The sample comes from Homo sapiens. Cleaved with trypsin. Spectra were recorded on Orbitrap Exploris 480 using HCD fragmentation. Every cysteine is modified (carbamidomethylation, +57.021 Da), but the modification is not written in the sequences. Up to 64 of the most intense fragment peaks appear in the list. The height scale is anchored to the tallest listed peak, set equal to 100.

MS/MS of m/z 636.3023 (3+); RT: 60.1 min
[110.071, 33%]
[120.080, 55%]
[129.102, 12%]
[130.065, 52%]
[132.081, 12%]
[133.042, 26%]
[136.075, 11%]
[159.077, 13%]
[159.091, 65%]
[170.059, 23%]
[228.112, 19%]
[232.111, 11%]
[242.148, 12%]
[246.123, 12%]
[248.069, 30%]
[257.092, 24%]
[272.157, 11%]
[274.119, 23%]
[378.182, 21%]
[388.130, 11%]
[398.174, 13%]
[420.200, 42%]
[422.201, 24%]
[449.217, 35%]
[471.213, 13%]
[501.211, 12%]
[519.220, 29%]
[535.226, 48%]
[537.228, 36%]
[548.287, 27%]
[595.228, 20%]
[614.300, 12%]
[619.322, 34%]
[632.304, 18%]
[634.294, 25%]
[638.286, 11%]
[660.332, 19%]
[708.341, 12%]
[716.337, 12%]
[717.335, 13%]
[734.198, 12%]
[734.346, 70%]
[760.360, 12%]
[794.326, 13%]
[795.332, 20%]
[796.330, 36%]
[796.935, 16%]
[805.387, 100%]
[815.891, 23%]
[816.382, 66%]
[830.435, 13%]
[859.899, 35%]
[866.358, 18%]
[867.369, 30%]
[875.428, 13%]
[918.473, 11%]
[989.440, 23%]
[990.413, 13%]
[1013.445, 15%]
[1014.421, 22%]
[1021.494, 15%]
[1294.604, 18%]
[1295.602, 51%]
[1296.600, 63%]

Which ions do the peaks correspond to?
y3 378.182
y4 449.217
y5 548.287
y6 619.322
y7 734.346
y8 805.387
y9 918.473
y16^2+ 830.435
b2 248.069
b5 519.220
b6 632.304
b7 760.360
b9 989.440
y1-H2O 129.102
y7-H2O 716.337
y7-NH3 717.335
b4-H2O 388.130
b5-H2O 501.211
b6-H2O 614.300
AVA internal 242.148
Imm-C(cam) 133.042

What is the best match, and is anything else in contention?
SCSALLQDNIADAVACAK
Confidence: high
Also possible: -

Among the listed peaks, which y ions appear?
y3, y4, y5, y6, y7, y8, y9 and y16.